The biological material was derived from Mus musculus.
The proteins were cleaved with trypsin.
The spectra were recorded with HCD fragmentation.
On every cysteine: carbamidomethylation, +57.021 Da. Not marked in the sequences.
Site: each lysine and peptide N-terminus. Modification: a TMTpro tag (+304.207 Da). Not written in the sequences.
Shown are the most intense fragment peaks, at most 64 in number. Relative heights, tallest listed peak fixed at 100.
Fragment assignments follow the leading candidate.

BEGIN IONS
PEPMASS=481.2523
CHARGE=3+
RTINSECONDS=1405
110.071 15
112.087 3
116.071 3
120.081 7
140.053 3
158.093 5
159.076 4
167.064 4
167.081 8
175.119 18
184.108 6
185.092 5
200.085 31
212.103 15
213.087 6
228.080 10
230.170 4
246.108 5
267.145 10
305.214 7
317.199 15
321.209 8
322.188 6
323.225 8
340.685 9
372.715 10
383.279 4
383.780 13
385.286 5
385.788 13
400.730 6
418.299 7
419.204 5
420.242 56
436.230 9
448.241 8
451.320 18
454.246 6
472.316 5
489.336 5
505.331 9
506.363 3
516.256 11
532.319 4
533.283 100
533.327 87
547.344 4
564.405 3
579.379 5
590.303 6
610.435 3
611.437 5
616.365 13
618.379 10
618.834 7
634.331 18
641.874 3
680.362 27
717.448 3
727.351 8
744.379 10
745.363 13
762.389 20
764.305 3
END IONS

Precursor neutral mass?
Neutral mass: 1440.735 Da; formula: (m/z − 1.00728) × 3.

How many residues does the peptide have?
A total of 9 residues.

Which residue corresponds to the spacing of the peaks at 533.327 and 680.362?
Spacing 147.035 -> methionine (M) with oxidation, residue mass 147.035.

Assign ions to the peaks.
y4 533.283
b2 533.327
b1 420.242
b3 680.362
y6 762.389
y5 634.331
y1 175.119
int(PN) 212.103
y6-NH3 745.363
b3-CH4SO 616.365
y4-NH3 516.256
y6-H2O 744.379
y4++ 267.145
a2 505.331
y3 436.230
tag ion 305.214
immonium F 120.081
y2 322.188
int(PN-CO) 184.108
y3-NH3 419.204
y1-NH3 158.093
immonium R-NH3 112.087

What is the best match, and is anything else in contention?
1. DLM[Oxidation]QTPNFR (confidence 0.99)